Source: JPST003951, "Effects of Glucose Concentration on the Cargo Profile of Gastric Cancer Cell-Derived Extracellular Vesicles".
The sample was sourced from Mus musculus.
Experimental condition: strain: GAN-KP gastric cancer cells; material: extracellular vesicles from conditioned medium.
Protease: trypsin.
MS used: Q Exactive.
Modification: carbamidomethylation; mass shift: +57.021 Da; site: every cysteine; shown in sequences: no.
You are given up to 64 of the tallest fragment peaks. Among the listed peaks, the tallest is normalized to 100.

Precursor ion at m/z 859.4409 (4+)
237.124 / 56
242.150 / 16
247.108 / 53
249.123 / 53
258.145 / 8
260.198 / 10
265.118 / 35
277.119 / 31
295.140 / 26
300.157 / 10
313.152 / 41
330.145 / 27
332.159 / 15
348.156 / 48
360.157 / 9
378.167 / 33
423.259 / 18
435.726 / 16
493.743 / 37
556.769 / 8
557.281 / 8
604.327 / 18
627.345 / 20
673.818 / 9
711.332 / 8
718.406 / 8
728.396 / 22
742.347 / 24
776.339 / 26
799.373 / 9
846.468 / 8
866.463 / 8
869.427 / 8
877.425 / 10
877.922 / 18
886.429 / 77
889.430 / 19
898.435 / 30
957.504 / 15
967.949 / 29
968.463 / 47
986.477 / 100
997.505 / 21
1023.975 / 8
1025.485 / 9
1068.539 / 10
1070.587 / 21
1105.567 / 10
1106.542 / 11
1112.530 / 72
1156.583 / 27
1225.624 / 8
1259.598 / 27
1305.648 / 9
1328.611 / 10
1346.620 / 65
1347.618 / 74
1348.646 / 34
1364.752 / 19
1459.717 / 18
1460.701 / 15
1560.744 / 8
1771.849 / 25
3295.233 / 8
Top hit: ALDRNGDGVVDIGELQQGLQSLGIPLGQDAEEK - fairly high
Chemical formula: C145H240N42O54 | Error: +0.6 ppm | Explained intensity: 29% | Backbone bonds with an ion: 11 of 32 | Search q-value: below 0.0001 | Protein: Mitochondrial adenyl nucleotide antiporter SLC25A24 (Slc25a24, Q8BMD8) | Neutral mass: 3433.734 Da
Peak annotations: 986.477 = y9, 1112.530 = b11, 968.463 = y9-H2O, 493.743 = y9^2, 898.435 = b9, 1156.583 = y11, 776.339 = y7, 742.347 = b7, 997.505 = b10, 889.430 = y8, 300.157 = b3, 1105.567 = y21^2, 1068.539 = y20-NH3^2, 799.373 = b8, 258.145 = y2-H2O, 556.769 = b11^2, 1225.624 = b12